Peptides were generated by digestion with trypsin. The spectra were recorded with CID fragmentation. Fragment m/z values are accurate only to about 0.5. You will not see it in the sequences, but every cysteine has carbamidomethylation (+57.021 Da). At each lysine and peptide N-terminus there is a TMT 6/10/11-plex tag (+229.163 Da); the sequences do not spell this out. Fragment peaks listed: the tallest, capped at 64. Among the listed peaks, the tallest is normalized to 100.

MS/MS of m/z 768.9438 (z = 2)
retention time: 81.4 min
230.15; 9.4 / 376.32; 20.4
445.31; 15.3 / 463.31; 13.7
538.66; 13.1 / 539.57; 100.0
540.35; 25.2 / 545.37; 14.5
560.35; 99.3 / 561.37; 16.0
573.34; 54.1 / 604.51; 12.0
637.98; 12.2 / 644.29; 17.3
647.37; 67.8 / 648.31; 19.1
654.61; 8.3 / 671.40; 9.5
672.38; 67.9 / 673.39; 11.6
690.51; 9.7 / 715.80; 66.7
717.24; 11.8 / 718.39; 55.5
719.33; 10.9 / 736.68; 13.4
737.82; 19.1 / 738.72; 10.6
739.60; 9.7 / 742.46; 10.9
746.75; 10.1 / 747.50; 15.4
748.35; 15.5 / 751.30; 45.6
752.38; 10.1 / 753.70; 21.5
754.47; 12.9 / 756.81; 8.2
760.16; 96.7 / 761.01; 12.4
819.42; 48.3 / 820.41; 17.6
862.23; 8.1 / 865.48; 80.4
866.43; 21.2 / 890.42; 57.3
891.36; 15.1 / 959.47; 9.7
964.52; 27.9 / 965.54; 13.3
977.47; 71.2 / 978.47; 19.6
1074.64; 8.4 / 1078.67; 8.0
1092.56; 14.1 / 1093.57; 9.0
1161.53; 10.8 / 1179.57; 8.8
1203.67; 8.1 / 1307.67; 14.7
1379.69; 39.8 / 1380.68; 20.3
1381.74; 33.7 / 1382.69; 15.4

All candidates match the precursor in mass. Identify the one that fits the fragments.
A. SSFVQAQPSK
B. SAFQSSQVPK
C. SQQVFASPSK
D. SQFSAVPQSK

C, sequence SQQVFASPSK. Matched b and y ions: 6 for A, 3 for B, 16 for C and 6 for D.

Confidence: 99%
Peak identities: y1 376.32; b2 or y2-H2O 445.31; y2 463.31; a3 545.37; y3 560.35; y3 M+1 561.37; b3 573.34; a4 644.29; y4 647.37; y4 M+1 648.31; b4 672.38; b4 M+1 673.39; y5 718.39; y5 M+1 719.33; precursor-H2O++ 760.16; b5 819.42; b5 M+1 820.41; y6 865.48; y6 M+1 866.43; b6 890.42; b6 M+1 891.36; b7-H2O 959.47; y7 964.52; y7 M+1 965.54; b7 977.47; b7 M+1 978.47; b8 1074.64; y8 1092.56; y8 M+1 1093.57; b9 1161.53; y9-NH3 1203.67